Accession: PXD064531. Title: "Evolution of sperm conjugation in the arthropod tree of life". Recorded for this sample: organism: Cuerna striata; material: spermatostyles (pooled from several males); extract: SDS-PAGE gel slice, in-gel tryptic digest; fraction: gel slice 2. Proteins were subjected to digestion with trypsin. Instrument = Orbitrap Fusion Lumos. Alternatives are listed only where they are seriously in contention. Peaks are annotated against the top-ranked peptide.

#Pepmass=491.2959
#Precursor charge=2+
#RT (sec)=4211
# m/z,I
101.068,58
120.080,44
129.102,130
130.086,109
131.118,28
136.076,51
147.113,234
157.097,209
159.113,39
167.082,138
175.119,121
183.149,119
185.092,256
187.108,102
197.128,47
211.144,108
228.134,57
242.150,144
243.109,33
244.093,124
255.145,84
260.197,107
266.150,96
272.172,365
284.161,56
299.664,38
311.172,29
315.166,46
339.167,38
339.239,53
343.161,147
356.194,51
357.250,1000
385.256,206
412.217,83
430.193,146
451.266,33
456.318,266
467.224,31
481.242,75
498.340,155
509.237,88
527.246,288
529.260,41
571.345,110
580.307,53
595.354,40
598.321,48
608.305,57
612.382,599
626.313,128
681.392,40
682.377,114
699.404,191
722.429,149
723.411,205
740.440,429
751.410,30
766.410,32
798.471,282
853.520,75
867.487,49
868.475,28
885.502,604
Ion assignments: y1 175.119, b3 242.150, y2-NH3 255.145, y2 272.172, LQN internal 356.194, y3 385.256, b5-NH3 467.224, y4 498.340, b6-NH3 580.307, y5-NH3 595.354, y5 612.382, y6-NH3 723.411, y6 740.440, y7 853.520
Best hit: GALQNIIPR (very likely, 90%)
Modifications: none; Mass error: +0.5 ppm; Share of listed intensity explained: 29%; Backbone bonds with an ion: 7 of 8; Stretches of unproven order: G1-A2